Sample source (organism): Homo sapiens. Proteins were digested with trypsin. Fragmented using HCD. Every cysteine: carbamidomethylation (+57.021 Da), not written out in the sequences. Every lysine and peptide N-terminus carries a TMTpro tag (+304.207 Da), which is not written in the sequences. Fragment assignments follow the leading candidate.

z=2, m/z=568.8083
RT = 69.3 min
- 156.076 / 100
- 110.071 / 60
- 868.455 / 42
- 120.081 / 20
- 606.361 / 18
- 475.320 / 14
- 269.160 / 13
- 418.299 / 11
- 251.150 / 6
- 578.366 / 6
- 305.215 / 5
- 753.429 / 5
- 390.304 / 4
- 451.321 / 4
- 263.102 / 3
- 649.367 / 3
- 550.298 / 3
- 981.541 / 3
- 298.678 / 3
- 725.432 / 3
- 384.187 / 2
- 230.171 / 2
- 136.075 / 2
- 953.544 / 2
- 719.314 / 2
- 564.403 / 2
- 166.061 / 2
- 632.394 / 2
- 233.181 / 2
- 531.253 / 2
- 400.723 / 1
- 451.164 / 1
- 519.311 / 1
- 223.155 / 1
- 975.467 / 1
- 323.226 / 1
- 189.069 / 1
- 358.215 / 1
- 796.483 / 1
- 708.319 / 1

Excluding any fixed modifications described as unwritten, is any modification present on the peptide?
No.

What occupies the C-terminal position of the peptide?
That is histidine (H).

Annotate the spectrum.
[(156.076, "y1"), (269.160, "y2"), (384.187, "y3"), (531.253, "y4"), (719.314, "y6"), (418.299, "b1"), (475.320, "b2"), (606.361, "b3"), (753.429, "b4"), (868.455, "b5"), (981.541, "b6"), (251.150, "y2-H2O"), (390.304, "a1"), (578.366, "a3"), (725.432, "a4"), (953.544, "a6"), (189.069, "int. GM"), (263.102, "int. FD"), (451.164, "int. GMFD"), (110.071, "imm H"), (120.081, "imm F"), (305.215, "whole tag")]

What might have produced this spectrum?
LGMFDLH
Chance of being right: 0.99
Could also be: nothing close

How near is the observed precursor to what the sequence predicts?
The calculated m/z comes out at 568.8083, for an error of 0.0 ppm.

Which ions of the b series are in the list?
b1, b2, b3, b4, b5 and b6.